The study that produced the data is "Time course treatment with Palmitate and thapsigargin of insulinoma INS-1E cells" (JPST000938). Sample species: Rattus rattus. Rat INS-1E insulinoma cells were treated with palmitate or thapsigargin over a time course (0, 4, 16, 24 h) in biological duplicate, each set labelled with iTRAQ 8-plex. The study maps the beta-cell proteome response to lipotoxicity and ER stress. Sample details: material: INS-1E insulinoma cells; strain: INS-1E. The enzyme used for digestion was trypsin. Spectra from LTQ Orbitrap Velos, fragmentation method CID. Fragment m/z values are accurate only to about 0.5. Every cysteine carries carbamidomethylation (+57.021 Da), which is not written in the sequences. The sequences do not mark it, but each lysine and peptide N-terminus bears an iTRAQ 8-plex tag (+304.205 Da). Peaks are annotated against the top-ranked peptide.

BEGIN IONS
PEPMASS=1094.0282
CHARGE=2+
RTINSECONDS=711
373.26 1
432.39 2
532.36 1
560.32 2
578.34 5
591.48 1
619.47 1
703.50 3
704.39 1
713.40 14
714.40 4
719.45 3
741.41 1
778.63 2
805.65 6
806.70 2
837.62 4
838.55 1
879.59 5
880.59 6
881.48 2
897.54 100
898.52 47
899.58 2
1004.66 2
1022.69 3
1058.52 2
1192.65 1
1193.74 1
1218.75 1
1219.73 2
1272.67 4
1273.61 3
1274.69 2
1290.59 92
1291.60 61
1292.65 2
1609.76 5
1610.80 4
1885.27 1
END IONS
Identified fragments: 432.39 is y3 +EQR | 703.50 is y6 +AAE | 897.54 is y8 +PP | 713.40 is y13(2+) | 578.34 is b3 +TGD | 1290.59 is b10 | 778.63 is b13(2+) +PPA | 879.59 is y8-H2O | 880.59 is y8-NH3 | 560.32 is b3-H2O | 1272.67 is b10-H2O | 704.39 is y6+i | 881.48 is y8-NH3+i | 898.52 is y8+i | 1291.60 is b10+i
Plausible peptides:
  TGDSPAGREDPPAAEEQR [probable, 90%]
Chemical formula: C82[13C]7H143N28[15N]O35
Monoisotopic mass: 2186.0507 Da
Explained intensity: 86%
Backbone bonds with an ion: 6 of 17
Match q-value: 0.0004
Protein: Proline rich transmembrane protein 1B (Prrt1b, M0RCN8)
Measured neutral mass: 2186.042 Da
Order not fixed by the main ion series: T1-D3, S4-P5, A6-D10, A14-E15, E16-R18